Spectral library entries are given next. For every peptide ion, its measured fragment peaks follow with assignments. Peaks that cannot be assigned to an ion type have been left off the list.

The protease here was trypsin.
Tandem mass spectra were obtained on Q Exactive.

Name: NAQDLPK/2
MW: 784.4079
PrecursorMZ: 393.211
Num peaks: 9
129.102 65 y1-H2O
130.086 35 y1-NH3
147.113 27 y1
158.093 37 a2
226.154 24 y2-H2O
244.165 100 y2
357.249 15 y3
472.275 16 y4
583.307 22 y5-NH3
How sure: near certain, 98%